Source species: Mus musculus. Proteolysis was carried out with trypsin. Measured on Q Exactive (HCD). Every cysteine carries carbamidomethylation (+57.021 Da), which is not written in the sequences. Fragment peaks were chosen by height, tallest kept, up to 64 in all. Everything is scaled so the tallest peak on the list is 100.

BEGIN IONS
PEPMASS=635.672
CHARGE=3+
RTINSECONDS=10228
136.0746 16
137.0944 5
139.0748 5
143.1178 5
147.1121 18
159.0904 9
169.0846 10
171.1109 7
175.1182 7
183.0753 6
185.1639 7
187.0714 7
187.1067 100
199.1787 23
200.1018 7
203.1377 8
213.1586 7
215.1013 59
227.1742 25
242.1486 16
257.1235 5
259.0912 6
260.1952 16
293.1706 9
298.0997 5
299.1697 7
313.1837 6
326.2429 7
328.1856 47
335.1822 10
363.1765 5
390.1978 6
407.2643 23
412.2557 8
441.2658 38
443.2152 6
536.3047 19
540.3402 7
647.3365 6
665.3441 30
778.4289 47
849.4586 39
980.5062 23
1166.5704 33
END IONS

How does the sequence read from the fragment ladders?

Taking the precursor at m/z 635.672 with its charge of 3+, we get a neutral mass of 1903.994 Da.

y ladder as read from the C-terminus, with water plus a proton (19.018) as the base:
y1 147.1121: +128.0943 = K
y2 260.1952: +113.0831 = L/I
y3 407.2643: +147.0691 = F
y4 536.3047: +129.0404 = E
y5 665.3441: +129.0394 = E
y6 778.4289: +113.0848 = L/I
y7 849.4586: +71.0297 = A
y8 980.5062: +131.0476 = M
y ion 1166.5704: +186.0642 = possibly W, or A + D, or E + G (order not shown)
Taking the last y ion from MH+ leaves 738.43 = an unread stretch

Stepping through the b ions from the N-terminus, beginning from a proton (1.007):
b2 215.1013: +214.0940 = possibly D + V (order not shown)
b3 328.1856: +113.0843 = L/I
b4 441.2658: +113.0802 = L/I
b5 540.3402: +99.0744 = V

Given the precursor mass, the b ion at 540.3402 and the y ion at 1166.5704 break bonds that are 199.10 apart: possibly A + Q (order not shown)

Reading, N- to C-terminus: <214.0940>LLV<199.10><186.0642>MALEEFLK (unresolved stretches are given as masses). Read L as L or I.

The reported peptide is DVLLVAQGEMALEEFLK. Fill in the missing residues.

214.0940 = DV (calculated 214.095)
199.10 = AQ (calculated 199.096)
186.0642 = GE (calculated 186.064)
The whole peptide comes to 1903.997 Da, against 1903.994 measured.

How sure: very strong, 99%
Annotated peaks:
y1 +K: 147.1121
y2 +L: 260.1952
y3 +F: 407.2643
y4 +E: 536.3047
y5 +E: 665.3441
y6 +L: 778.4289
y7 +A: 849.4586
y8 +M: 980.5062
y10 +GE: 1166.5704
b2 +DV: 215.1013
b3 +L: 328.1856
b4 +L: 441.2658
b5 +V: 540.3402
y5-H2O: 647.3365
a2: 187.1067
int VA-CO: 143.1178
int VA: 171.1109
int VL-CO: 185.1639
int GE: 187.0714
int LL-CO: 199.1787
int AQ: 200.1018
int VL: 213.1586
int LL: 227.1742
int AQG: 257.1235
int EE: 259.0912
int VAQ: 299.1697
int VLL: 326.2429
int EFL: 390.1978
int LVAQ: 412.2557